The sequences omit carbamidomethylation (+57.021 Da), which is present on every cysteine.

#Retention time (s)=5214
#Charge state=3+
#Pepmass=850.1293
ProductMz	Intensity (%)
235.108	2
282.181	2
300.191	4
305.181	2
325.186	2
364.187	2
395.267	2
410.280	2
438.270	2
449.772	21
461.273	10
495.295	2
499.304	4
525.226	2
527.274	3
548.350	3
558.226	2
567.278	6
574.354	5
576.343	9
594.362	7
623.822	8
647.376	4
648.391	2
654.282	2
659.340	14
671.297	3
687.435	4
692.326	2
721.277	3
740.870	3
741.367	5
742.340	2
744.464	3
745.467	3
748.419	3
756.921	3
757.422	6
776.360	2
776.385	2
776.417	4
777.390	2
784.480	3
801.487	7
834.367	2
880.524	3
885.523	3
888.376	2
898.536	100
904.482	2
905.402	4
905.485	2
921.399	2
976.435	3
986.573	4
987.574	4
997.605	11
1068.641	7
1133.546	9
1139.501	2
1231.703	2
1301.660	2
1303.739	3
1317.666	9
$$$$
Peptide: IVSLYAEQNDLAYAVPGGLIGVGTK
Conf.: 99%
Mods: none | Error: +3.0 ppm | Intensity explained: 68% | Cleavages seen: 16 of 24 | Neutral mass: 2547.366 Da
Annotation: 305.181 = y3 | 461.273 = y5 | 574.354 = y6 | 687.435 = y7 | 744.464 = y8 | 801.487 = y9 | 898.536 = y10 | 449.772 = y10^2 | 997.605 = y11 | 499.304 = y11^2 | 1068.641 = y12 | 1231.703 = y13 | 300.191 = b3 | 576.343 = b5 | 647.376 = b6 | 776.417 = b7 | 904.482 = b8 | 1133.546 = b10 | 1317.666 = b12 | 880.524 = y10-H2O | 756.921 = y16-H2O^2 | 757.422 = y16-NH3^2 | 282.181 = b3-H2O | 395.267 = b4-H2O | 235.108 = int(YA) | 325.186 = int(AVPG) | 364.187 = int(SLY) | 438.270 = int(PGGLI) | 495.295 = int(PGGLIG) | 905.485 = b8 isotope

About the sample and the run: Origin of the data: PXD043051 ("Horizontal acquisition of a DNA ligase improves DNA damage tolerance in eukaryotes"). Taxon: Adineta vaga. The sample: material: whole animal soluble protein extract. The peptides result from digestion with trypsin. The instrument used was timsTOF Pro.